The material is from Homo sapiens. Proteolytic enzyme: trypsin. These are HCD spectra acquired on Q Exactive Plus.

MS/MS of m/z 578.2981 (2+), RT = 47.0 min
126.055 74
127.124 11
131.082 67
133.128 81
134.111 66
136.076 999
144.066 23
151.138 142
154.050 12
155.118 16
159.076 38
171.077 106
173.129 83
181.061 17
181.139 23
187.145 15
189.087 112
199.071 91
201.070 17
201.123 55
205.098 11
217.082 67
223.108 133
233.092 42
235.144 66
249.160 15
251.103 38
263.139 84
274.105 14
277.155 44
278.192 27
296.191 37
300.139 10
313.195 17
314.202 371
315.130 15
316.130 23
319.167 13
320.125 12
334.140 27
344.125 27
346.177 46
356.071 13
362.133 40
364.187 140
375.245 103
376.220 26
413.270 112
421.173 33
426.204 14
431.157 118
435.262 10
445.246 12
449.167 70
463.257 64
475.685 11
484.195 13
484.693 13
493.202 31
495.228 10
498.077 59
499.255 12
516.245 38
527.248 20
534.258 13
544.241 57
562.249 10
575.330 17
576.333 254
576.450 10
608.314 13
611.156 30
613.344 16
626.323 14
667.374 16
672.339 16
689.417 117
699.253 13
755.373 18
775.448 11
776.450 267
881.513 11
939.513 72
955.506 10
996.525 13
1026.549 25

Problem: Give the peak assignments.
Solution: y_1 151.138, y_2 314.202, y_3 413.270, y_4 576.333, y_5 689.417, y_6 776.450, y_7 939.513, y_8 1026.549, b_2 217.082, y_1-H2O 133.128, y_1-NH3 134.111, y_2-H2O 296.191, b_2-H2O 199.071, b_3-H2O 362.133, b_4-H2O 449.167, b_5-H2O 562.249, a_2 189.087, internal SI-CO 173.129, internal SI 201.123, internal SY-CO 223.108, internal SY-H2O 233.092, internal YV-CO 235.144, internal IY-CO 249.160, internal SY 251.103, internal YV 263.139, internal IY 277.155, internal YSI-H2O 346.177, internal YSI 364.187, internal YVY 426.204, internal SIYV 463.257, internal YSIY 527.248, imm(Y) 136.076

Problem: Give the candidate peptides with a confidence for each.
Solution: ESYSIYVYK(+4.03)
ID confidence: 0.99

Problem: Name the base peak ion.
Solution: The peak at m/z 136.076 is the ion imm(Y), which here means the immonium ion of tyrosine.

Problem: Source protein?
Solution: Histone H2B type 3-B (H2BC26, Q8N257), residues 36 to 44 (not unique: other genes encoding it, 6).

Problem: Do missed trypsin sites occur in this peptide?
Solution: None present.